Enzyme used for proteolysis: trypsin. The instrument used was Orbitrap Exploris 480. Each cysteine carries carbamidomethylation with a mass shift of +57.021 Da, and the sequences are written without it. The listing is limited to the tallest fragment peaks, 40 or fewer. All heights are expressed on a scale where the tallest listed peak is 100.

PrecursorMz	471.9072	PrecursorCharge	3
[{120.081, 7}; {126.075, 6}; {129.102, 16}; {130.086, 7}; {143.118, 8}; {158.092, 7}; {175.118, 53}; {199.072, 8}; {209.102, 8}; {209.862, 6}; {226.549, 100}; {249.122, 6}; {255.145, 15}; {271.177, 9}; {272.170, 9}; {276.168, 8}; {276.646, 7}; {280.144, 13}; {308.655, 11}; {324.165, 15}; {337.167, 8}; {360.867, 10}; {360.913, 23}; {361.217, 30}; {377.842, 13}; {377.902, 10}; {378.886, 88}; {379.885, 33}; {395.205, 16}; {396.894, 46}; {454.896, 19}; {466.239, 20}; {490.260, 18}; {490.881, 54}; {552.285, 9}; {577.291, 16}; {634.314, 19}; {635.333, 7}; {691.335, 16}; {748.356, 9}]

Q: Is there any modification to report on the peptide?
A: The answer is no.

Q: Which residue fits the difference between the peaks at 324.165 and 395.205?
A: They sit 71.040 apart, and that matches alanine (A) (residue mass 71.037).

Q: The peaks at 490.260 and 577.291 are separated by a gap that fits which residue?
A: The step is 87.031; serine (S) has residue mass 87.032 and matches it.

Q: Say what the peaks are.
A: 175.118: y1 +R, 361.217: y3 +SV, 490.260: y4 +E, 577.291: y5 +S, 634.314: y6 +G, 691.335: y7 +G, 748.356: y8 +G, 324.165: b3 +SVH, 395.205: b4 +A, 466.239: b5 +A, 158.092: y1-NH3, 280.144: y5-H2O(2+), 308.655: y6-H2O(2+), 337.167: y7-H2O(2+)

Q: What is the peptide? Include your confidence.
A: SVHAALSGGGSESVR - 0.99

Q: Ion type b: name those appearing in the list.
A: b3, b4 and b5.